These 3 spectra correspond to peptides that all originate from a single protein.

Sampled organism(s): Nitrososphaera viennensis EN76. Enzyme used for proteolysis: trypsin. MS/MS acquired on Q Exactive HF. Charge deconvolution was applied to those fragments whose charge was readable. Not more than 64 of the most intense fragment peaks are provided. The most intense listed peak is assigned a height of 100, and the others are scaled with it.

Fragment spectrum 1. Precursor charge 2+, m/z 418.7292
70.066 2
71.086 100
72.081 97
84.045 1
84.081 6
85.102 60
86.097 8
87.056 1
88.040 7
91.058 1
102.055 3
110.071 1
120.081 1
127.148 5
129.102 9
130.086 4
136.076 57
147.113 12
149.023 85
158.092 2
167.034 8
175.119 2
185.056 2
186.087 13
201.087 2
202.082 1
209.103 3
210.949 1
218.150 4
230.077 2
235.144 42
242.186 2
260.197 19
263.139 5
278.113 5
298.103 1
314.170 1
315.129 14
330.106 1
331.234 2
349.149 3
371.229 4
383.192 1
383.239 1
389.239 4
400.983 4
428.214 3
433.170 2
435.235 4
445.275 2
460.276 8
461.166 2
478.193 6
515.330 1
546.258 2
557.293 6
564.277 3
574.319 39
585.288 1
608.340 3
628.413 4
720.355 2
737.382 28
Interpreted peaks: {"147.11": "y1", "260.20": "y2", "389.24": "y3", "460.28": "y4", "574.32": "y5", "737.38": "y6", "263.14": "b2", "129.10": "y1-H2O", "130.09": "y1-NH3", "242.19": "y2-H2O", "371.23": "y3-H2O", "557.29": "y5-NH3", "720.36": "y6-NH3", "235.14": "a2", "158.09": "int(NA-CO)", "186.09": "int(NA)", "201.09": "int(AE)", "278.11": "int(YN)", "314.17": "int(AEL)", "315.13": "int(NAE)", "349.15": "int(YNA)", "428.21": "int(NAEL)", "478.19": "int(YNAE)", "72.08": "immonium V", "84.05": "immonium E-H2O", "84.08": "immonium K-NH3", "86.10": "immonium L/I", "87.06": "immonium N", "102.06": "immonium E", "136.08": "immonium Y"}
Candidates:
  VYNAELK | 99%

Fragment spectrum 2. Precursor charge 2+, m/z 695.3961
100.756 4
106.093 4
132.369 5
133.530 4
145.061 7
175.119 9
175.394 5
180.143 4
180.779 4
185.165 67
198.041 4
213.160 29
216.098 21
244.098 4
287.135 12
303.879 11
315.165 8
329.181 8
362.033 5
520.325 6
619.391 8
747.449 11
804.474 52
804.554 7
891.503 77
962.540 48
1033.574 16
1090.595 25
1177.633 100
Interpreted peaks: {"175.12": "y1", "520.33": "y4", "619.39": "y5", "747.45": "y7", "804.47": "y8", "891.50": "y9", "962.54": "y10", "1033.57": "y11", "1090.60": "y12", "1177.63": "y13", "213.16": "b2", "185.17": "a2", "145.06": "int(SG)", "216.10": "int(SGA)", "287.14": "int(SGAA)", "315.17": "int(VSGA)"}
Candidates:
  IVSGAASGGAVFVVR | 99%

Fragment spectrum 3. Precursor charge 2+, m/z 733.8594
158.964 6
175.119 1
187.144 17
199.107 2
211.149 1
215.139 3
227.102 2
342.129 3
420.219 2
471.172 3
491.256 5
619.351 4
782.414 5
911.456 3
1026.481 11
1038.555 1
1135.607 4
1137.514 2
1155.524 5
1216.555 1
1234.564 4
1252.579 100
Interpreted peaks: {"175.12": "y1", "420.22": "y4", "491.26": "y5", "619.35": "y6", "782.41": "y7", "911.46": "y8", "1026.48": "y9", "1155.52": "y10", "1252.58": "y11", "215.14": "b2", "1137.51": "y10-H2O", "1234.56": "y11-H2O", "187.14": "a2", "199.11": "int(PE-CO)", "227.10": "int(PE)", "342.13": "int(PED)", "471.17": "int(PEDE)"}
Candidates:
  TIPEDEYKAGTSR | 99%

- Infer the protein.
  ABC uptake transporter, substrate-binding protein (NVIE_024150, A0A060HND3).

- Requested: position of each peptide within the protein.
  IVSGAASGGAVFVVR (130-144), VYNAELK (287-293), TIPEDEYKAGTSR (299-311).

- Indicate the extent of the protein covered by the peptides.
  Together they cover 35 out of 364 residues (10%).